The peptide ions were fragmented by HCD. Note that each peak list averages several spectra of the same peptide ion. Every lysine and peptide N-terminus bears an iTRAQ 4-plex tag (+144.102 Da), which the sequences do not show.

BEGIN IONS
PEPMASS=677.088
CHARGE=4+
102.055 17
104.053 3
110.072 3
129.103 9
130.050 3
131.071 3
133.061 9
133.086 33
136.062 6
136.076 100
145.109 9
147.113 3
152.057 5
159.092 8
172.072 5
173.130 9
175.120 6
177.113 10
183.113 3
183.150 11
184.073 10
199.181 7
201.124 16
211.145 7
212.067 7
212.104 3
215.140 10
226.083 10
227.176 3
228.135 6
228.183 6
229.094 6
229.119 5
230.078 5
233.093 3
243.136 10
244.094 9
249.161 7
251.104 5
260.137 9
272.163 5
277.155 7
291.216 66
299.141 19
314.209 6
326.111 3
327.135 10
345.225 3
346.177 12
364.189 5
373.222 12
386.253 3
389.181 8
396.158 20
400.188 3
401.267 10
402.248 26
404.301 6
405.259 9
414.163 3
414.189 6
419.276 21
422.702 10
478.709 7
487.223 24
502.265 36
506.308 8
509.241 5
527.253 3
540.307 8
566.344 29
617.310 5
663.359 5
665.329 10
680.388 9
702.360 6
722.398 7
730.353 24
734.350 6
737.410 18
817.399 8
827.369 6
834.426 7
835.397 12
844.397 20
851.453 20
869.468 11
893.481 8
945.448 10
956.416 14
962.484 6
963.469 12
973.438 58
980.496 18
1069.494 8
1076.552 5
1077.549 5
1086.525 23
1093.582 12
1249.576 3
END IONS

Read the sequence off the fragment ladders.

The uncharged mass of the precursor at m/z 677.088 (4+) is 2704.323 Da.

Reading from the C-terminal end, the y series starts at water plus a proton (19.018):
y1 291.216: +272.198 = K(+144.10)
y2 419.276: +128.060 = Q
y3 566.344: +147.068 = F
y4 680.388: +114.044 = N
y5 737.410: +57.022 = G
y6 851.453: +114.043 = N
y7 980.496: +129.043 = E
y8 1093.582: +113.086 = L/I
The last y ion falls 1611.75 short of MH+, which corresponds to unidentified residues

b ladder as read from the N-terminus, with a proton (1.007) as the base:
b1 260.137: +259.130 = D with the terminal +144.10
b2 373.222: +113.085 = L/I
b3 502.265: +129.043 = E
b5 730.353: +228.088 = tentatively M + P, or N + N, order unknown
b6 844.397: +114.044 = N
b7 973.438: +129.041 = E
b8 1086.525: +113.087 = L/I

Joining the ladders at b 1086.525 and y 1093.582: 526.23 = unidentified residues

Sequence with mass gaps: DLE(228.088 Da)NEL(526.23 Da)LENGNFQK. L is written for L/I.

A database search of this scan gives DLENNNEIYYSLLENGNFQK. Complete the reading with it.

- NN: calculated 228.086, observed 228.088
- YYSL: calculated 526.243, observed 526.23
The peptide's calculated mass is 2704.322 Da.

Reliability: confident
Explained peaks: {"imm. E": 102.055, "imm. Y": 136.076, "tag ion": 145.109, "internal-NG": 172.072, "internal-SL-CO": 173.130, "internal-SL-H2O": 183.113, "internal-LL-CO": 199.181, "internal-SL": 201.124, "internal-LE-CO": 215.140, "internal-EN-H2O": 226.083, "internal-LL": 227.176, "internal-NN": 229.094, "internal-YS-H2O": 233.093, "internal-LE": 243.136, "internal-EN": 244.094, "internal-IY-CO": 249.161, "internal-YS": 251.104, "b1": 260.137, "internal-IY": 277.155, "y1": 291.216, "internal-YY-CO": 299.141, "internal-SLL": 314.209, "internal-YY": 327.135, "a2": 345.225, "internal-YSL-H2O": 346.177, "internal-YSL": 364.189, "b2": 373.222, "internal-YYS-H2O": 396.158, "y2-H2O": 401.267, "y2-NH3": 402.248, "internal-YYS": 414.163, "y2": 419.276, "b3": 502.265, "internal-IYYS": 527.253, "y3": 566.344, "y4-NH3": 663.359, "y4": 680.388, "a5": 702.360, "b5": 730.353, "y5": 737.410, "b6-NH3": 827.369, "y6-NH3": 834.426, "b6": 844.397, "y6": 851.453, "a7": 945.448, "b7-NH3": 956.416, "y7-H2O": 962.484, "y7-NH3": 963.469, "b7": 973.438, "y7": 980.496, "b8-NH3": 1069.494, "y8-NH3": 1076.552, "y8-NH3 13C": 1077.549, "b8": 1086.525, "y8": 1093.582}